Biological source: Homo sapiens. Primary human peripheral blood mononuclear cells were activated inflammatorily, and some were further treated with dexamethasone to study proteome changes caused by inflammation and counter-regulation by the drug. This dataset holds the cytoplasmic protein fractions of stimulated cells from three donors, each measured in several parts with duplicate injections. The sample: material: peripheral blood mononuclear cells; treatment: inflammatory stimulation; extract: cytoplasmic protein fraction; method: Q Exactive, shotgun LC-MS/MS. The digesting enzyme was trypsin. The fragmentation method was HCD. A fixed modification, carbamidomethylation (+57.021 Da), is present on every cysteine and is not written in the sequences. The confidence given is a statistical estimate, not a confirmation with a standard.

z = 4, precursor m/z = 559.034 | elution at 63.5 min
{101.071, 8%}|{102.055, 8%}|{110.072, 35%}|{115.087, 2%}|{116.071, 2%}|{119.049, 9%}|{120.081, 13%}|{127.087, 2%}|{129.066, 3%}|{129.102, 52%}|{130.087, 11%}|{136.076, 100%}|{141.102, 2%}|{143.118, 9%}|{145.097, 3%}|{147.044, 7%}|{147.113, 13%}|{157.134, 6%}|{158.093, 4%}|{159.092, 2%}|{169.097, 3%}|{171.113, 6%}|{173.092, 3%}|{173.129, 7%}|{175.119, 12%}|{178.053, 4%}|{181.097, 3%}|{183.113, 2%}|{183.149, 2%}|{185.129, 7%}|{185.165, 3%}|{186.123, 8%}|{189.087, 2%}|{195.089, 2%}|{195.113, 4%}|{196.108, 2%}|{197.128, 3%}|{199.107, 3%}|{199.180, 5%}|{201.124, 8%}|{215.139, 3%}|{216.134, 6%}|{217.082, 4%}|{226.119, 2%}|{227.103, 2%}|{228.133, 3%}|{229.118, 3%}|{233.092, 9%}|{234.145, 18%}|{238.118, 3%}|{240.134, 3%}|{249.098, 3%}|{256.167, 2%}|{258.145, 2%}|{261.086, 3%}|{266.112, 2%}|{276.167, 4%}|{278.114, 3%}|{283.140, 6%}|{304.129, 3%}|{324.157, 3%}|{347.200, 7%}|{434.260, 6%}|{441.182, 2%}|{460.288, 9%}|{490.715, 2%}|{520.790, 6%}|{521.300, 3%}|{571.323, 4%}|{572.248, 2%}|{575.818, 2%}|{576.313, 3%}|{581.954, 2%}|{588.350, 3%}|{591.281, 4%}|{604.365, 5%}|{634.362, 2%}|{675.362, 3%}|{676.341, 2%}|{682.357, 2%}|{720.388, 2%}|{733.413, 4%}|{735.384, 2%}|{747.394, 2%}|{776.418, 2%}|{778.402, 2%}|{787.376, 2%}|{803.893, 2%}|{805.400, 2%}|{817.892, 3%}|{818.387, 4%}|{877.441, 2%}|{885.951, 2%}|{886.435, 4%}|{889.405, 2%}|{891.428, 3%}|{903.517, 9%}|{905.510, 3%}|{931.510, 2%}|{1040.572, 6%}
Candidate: YNGKSEDTAVQHGLEGLSISK
Probability correct: 99%
Other candidates: n/a
Theoretical neutral mass: 2232.1022 Da | Matched intensity: 62% | Cleavages seen: 11 of 20 | Protein's organism: Homo sapiens | Measured neutral mass: 2232.107 Da | Order not fixed by the main ion series: Y1-N2, G3-K4, S5-D7, T8-A9, V10-Q11, G13-L14, G16-L17, S18-I19
Matched peaks: 101.071 [immonium Q], 102.055 [immonium E], 110.072 [immonium H], 129.102 [y1-H2O], 130.087 [y1-NH3], 136.076 [immonium Y], 143.118 [int AV-CO], 145.097 [int TA-CO], 147.113 [y1], 171.113 [int AV], 173.092 [int TA], 173.129 [int LS-CO], 183.113 [int LS-H2O], 186.123 [int GK], 189.087 [int SE-CO], 195.089 [int HG], 201.124 [int LS], 216.134 [y2-H2O], 217.082 [int SE], 228.133 [int VQ], 234.145 [y2], 240.134 [int GLS-H2O], 258.145 [int GLS], 261.086 [b2-NH3], 278.114 [b2], 434.260 [y4], 520.790 [y10++], 575.818 [y11-H2O++], 576.313 [y11-NH3++], 604.365 [y6], 634.362 [y12++], 720.388 [y14++], 733.413 [y7], 877.441 [y17-NH3++], 885.951 [y17++], 891.428 [b17-H2O++], 903.517 [y9], 1040.572 [y10]